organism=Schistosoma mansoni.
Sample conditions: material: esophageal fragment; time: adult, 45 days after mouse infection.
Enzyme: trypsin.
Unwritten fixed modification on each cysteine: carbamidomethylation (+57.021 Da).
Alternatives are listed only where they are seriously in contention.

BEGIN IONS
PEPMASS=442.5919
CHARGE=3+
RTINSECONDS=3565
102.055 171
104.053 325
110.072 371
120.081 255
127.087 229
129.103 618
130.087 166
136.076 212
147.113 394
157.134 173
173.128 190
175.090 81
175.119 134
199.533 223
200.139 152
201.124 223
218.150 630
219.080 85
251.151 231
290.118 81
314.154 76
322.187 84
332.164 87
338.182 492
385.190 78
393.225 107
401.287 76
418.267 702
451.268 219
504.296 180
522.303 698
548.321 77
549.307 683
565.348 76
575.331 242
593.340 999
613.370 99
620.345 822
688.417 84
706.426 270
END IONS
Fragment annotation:
| m/z | ion |
|---|---|
| 147.11 | y1 |
| 218.15 | y2 |
| 418.27 | y4 |
| 549.31 | y5 |
| 620.35 | y6 |
| 201.12 | b2 |
| 338.18 | b3 |
| 451.27 | b4 |
| 522.30 | b5 |
| 593.34 | b6 |
| 706.43 | b7 |
| 129.10 | y1-H2O |
| 130.09 | y1-NH3 |
| 200.14 | y2-H2O |
| 504.30 | b5-H2O |
| 575.33 | b6-H2O |
| 688.42 | b7-H2O |
| 173.13 | a2 |
| 565.35 | a6 |
| 219.08 | internal MS |
| 251.15 | internal HL |
| 290.12 | internal AMS |
| 314.15 | internal MSL-H2O |
| 322.19 | internal HLA |
| 332.16 | internal MSL |
| 393.23 | internal HLAA |
| 104.05 | imm M |
| 110.07 | imm H |
Possible identities:
1) TVHLAALAMSLAK	99%
Modifications: none; Calculated mass: 1324.7537 Da; Share of listed intensity explained: 84%; Backbone bonds with an ion: 10 of 12; Measured neutral mass: 1324.754 Da